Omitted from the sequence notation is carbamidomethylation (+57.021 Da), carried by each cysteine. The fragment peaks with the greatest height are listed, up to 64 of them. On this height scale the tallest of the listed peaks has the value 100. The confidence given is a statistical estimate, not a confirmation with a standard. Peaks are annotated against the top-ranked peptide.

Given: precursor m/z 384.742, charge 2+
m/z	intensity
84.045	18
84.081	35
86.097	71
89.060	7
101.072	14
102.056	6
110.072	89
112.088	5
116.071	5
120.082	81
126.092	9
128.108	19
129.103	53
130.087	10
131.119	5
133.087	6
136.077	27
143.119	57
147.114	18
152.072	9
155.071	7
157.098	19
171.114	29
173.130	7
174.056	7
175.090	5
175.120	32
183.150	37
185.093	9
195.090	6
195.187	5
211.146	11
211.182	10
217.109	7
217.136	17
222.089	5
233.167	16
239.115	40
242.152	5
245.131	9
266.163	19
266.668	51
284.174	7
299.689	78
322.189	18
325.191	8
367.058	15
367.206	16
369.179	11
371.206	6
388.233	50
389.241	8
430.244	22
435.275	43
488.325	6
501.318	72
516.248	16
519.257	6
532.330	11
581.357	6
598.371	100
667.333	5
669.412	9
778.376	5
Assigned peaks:
y1 +R: 175.120
y3 +NV: 388.233
y4 +L: 501.318
y5 +P: 598.371
y5^2: 299.689
y6 +A: 669.412
b2 +VA: 171.114
y3-NH3: 371.206
a2: 143.119
int(PLN): 325.191
L/I immonium: 86.097
R-NH3 immonium: 112.088
Best hit: VAPLNVR
Estimated confidence: high, 95%
Molecular formula: C34H61N11O9
Theoretical neutral mass: 767.4654 Da
Share of listed intensity explained: 36%
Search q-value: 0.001
Species: Bombyx mori
Measured neutral mass: 767.469 Da

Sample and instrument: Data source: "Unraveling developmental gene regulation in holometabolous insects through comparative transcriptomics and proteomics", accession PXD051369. The sample originates from Bombyx mori. The sample: material: whole animal; time: egg, freshly laid (white); stage: egg. Enzyme: trypsin. Precursors were fragmented using HCD; instrument: Orbitrap Exploris 480.